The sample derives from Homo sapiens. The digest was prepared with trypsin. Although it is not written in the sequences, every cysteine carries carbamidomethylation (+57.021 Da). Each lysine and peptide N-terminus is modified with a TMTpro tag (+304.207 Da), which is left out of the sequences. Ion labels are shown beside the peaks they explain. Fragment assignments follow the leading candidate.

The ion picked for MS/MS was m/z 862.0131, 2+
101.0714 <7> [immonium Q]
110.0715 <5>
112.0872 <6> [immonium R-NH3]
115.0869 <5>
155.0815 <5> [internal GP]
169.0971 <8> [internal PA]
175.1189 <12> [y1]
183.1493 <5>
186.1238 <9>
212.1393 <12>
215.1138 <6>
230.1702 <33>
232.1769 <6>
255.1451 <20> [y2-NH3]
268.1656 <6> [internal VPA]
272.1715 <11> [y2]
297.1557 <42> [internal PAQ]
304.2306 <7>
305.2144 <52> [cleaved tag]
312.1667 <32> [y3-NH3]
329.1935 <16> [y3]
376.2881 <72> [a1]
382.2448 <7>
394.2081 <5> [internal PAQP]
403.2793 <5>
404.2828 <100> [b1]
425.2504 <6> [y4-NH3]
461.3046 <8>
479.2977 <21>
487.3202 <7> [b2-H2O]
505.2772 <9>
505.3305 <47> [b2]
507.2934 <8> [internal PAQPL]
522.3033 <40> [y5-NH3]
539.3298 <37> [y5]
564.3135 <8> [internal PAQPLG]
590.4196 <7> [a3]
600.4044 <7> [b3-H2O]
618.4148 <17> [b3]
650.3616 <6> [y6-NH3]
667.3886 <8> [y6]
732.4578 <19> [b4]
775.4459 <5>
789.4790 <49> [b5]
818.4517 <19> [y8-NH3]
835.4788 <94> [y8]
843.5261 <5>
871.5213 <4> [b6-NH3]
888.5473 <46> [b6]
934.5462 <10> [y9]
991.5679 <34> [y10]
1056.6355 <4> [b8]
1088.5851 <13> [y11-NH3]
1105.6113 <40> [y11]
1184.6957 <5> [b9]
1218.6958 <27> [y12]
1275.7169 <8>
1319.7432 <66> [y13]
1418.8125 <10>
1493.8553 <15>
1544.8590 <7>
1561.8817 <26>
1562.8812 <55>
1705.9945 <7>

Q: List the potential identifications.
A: VTLNGVPAQPLGPR, probability 99%

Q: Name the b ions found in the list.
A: b1, b2, b3, b4, b5, b6, b8 and b9.

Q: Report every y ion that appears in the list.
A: y1, y2, y3, y5, y6, y8, y9, y10, y11, y12 and y13.